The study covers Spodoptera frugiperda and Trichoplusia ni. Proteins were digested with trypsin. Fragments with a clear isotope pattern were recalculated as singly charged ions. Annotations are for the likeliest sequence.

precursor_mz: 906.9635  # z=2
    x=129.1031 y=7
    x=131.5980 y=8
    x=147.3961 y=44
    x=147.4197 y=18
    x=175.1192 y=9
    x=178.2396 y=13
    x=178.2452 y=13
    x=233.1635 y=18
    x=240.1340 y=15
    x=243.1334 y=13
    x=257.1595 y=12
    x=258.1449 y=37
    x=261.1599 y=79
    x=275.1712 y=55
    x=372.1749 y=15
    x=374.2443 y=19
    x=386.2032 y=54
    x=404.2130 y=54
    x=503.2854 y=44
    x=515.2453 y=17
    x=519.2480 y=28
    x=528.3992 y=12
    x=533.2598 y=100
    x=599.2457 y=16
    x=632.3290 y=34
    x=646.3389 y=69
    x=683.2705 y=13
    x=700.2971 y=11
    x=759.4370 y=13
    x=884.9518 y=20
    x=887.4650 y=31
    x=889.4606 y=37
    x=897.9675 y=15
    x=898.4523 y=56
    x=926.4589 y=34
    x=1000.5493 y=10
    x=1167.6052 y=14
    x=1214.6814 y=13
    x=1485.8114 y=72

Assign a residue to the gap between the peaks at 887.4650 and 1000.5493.
Gap: 113.0843 | Match: leucine or isoleucine (L/I) | Residue mass: 113.0841

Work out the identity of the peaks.
175.1192 -> y1 +R | 646.3389 -> y5 | 887.4650 -> y7 +LQ | 1000.5493 -> y8 +I | 1214.6814 -> y10 +TL | 1485.8114 -> y12 +RD | 599.2457 -> b5 | 700.2971 -> b6 +T | 926.4589 -> b8 +LI | 1167.6052 -> b10 +LQ | 683.2705 -> b6-17 | 897.9675 -> precursor-18^2 | 898.4523 -> precursor-17^2

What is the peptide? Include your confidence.
[Gln->pyro-Glu]-QTDRDTLILQSQQQR
Confidence: very strong, 99%
Also possible: none

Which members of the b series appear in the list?
b5, b6, b8 and b10.

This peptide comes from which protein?
Ubiquitin-protein ligase E3C (LOC113501769, A0A7E5WEE7, Trichoplusia ni), residues 24 to 38.

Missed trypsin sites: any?
1, located after R4.